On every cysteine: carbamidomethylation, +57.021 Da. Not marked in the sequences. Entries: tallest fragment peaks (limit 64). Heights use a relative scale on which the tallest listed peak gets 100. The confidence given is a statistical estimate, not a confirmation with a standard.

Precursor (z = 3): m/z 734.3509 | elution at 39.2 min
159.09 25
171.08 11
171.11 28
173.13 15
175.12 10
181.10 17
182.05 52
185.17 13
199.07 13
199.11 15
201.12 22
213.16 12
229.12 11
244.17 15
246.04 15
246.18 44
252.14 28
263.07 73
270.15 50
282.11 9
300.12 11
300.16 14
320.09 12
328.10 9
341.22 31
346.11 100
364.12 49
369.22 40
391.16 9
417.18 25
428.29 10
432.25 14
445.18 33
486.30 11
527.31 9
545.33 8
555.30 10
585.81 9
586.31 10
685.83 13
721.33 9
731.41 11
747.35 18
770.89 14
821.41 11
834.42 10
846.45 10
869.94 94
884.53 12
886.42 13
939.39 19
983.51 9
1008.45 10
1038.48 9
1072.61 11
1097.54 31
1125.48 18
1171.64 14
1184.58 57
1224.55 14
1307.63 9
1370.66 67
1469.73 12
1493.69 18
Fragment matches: 159.09 -> immonium W; 171.11 -> internal AV; 173.13 -> internal TV-CO; 181.10 -> internal PT-H2O; 199.07 -> b2-CH4SO; 199.11 -> internal PT; 201.12 -> internal TV; 246.18 -> y2; 252.14 -> internal PTA-H2O; 263.07 -> b2; 270.15 -> internal PTA; 300.12 -> b3-CH4SO; 300.16 -> internal LAD; 346.11 -> b3-H2O; 364.12 -> b3; 369.22 -> internal VPTA; 432.25 -> y4; 445.18 -> b4-H2O; 545.33 -> y5; 555.30 -> internal PTAVW; 685.83 -> y12++; 731.41 -> y6; 770.89 -> y14++; 821.41 -> y15++; 846.45 -> y7; 869.94 -> y16++; 983.51 -> y8; 1097.54 -> y10; 1184.58 -> y11; 1370.66 -> y12; 1469.73 -> y13
Top hit: DM[+15.9949]TVPTAVWSGGHDWLADVK - almost certain
Modified residues: oxidation on M2; Elemental formula: C98H145N25O31S; Theoretical neutral mass: 2200.0259 Da; Explained intensity: 67%; Backbone bonds with an ion: 15 of 19; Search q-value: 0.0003; Precursor neutral mass: 2200.031 Da; Residues whose order the peaks leave open: D1-M2, A17-D18, V19-K20

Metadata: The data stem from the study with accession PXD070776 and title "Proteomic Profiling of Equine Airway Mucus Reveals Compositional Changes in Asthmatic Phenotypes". The sample was obtained from Equus caballus. Sample details: material: airway mucus from bronchoalveolar lavage fluid; extract: Alcian Blue precipitated mucus pellet, FASP tryptic digest. Cleavage enzyme: trypsin. Instrument: Q Exactive HF; fragmentation: HCD.